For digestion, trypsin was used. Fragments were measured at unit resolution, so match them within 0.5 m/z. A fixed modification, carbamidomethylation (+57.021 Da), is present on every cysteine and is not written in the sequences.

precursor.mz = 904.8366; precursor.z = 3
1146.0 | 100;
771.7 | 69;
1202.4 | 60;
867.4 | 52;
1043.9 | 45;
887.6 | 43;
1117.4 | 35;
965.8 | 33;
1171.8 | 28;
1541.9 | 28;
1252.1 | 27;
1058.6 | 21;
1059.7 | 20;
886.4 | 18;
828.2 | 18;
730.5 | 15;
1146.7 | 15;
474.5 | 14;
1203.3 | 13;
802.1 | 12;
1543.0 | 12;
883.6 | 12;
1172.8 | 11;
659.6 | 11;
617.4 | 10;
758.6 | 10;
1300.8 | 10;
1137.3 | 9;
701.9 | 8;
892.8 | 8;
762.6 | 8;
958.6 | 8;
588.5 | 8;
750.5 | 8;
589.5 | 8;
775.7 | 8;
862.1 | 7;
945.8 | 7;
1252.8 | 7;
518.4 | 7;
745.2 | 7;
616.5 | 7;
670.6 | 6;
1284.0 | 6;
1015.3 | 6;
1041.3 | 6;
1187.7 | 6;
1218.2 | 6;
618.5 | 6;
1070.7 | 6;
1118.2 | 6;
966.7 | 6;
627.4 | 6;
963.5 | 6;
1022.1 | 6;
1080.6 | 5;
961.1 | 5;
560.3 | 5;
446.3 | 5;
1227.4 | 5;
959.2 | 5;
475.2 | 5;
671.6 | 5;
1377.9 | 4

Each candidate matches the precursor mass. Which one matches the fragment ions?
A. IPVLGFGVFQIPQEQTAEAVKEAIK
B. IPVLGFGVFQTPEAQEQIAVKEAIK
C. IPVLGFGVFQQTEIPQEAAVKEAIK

A fits best.

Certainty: 0.99
Labelled peaks: 588.5 (y5), 627.4 (b6), 758.6 (y7), 762.6 (y14-H2O 2+), 771.7 (y14 2+), 802.1 (y22 3+), 828.2 (y15 2+), 867.4 (y24 3+), 887.6 (y8), 958.6 (y9), 965.8 (y17 2+), 1015.3 (y18 2+), 1043.9 (y19 2+), 1058.6 (b10), 1059.7 (y10), 1117.4 (y20 2+), 1146.0 (y21 2+), 1171.8 (b11), 1172.8 (b11 M+1), 1187.7 (y11), 1202.4 (y22 2+), 1218.2 (b23-H2O 2+), 1227.4 (b23 2+), 1252.1 (y23 2+), 1284.0 (b24 2+), 1541.9 (y14), 1543.0 (y14 M+1)